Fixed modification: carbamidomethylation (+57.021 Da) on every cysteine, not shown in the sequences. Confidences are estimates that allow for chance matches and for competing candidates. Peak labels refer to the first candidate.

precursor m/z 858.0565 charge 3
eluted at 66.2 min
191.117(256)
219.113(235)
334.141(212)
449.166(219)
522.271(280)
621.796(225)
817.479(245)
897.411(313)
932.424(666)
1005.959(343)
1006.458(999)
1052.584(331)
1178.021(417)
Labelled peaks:
191.117 a2
219.113 b2
334.141 b3
449.166 b4
522.271 y4
932.424 y16 2+
1005.959 y17 2+
Likeliest peptide: FADDLFATTSFDLGRYDDEFAR (90%)
Mods: none
Intensity explained: 47%
Cleavages seen: 6 of 21
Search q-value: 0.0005
Protein: Serine--tRNA ligase (serS, B8GX53)
Protein's organism: Caulobacter vibrioides
Measured neutral mass: 2571.148 Da

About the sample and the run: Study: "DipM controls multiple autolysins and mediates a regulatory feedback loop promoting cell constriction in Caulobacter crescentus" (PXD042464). The sample was taken from Caulobacter vibrioides. Sample conditions: strain: NA1000 derivative; material: cells; extract: anti-FLAG co-immunoprecipitation after formaldehyde crosslinking. Protein cleavage by trypsin. Acquisition: HCD on Q Exactive Plus.